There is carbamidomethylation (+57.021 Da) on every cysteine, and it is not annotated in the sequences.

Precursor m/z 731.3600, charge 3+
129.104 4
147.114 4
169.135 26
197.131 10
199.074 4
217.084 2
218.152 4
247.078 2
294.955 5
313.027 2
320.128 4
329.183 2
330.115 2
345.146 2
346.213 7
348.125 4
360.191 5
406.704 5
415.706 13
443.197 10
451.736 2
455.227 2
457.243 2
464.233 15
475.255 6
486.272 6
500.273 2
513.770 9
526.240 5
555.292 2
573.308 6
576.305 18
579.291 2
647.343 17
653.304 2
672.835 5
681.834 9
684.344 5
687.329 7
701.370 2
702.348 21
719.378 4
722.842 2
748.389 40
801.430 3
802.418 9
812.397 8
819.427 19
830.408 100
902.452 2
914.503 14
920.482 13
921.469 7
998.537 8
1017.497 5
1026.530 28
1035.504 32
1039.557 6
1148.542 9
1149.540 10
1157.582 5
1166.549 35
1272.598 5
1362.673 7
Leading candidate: KRSLSEQPVMDTATATEQAK at M+1 0.50 or KRSLSEQ(+0.98)PVMDTATATEQAK 0.40
Either deamidation, or the instrument picked a heavier isotope.
Protein match: Negative elongation factor E (NELFE, P18615); Location: 47-66; Precursor neutral mass: 2191.058 Da (M+1 peak)
Peaks accounted for (best match):
129.104 4 y1-H2O
147.114 4 y1
169.135 26 ?
197.131 10 ?
199.074 4 ?
217.084 2 ?
218.152 4 y2
247.078 2 ?
294.955 5 ?
313.027 2 ?
320.128 4 ?
329.183 2 y3-NH3
330.115 2 internal-MDT-H2O
345.146 2 internal-SEQ
346.213 7 y3
348.125 4 internal-MDT
360.191 5 ?
406.704 5 ?
415.706 13 ?
443.197 10 ?
451.736 2 y9-H2O²⁺
455.227 2 ?
457.243 2 y4-H2O
464.233 15 ?
475.255 6 y4
486.272 6 ?
500.273 2 ?
513.770 9 ?
526.240 5 ?
555.292 2 ?
573.308 6 ?
576.305 18 y5
579.291 2 ?
647.343 17 y6
653.304 2 ?
672.835 5 y13-H2O²⁺
681.834 9 y13²⁺
684.344 5 ?
687.329 7 ?
701.370 2 ?
702.348 21 ?
719.378 4 ?
722.842 2 ?
748.389 40 y7
801.430 3 y8-H2O
802.418 9 ?
812.397 8 ?
819.427 19 y8
830.408 100 ?
902.452 2 ?
914.503 14 ?
920.482 13 y9
921.469 7 ?
998.537 8 ?
1017.497 5 y10-H2O
1026.530 28 ?
1035.504 32 y10
1039.557 6 ?
1148.542 9 y11-H2O
1149.540 10 y11-H2O+i
1157.582 5 ?
1166.549 35 y11
1272.598 5 ?
1362.673 7 y13

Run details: The sample was obtained from Homo sapiens. Peptides were fragmented with HCD.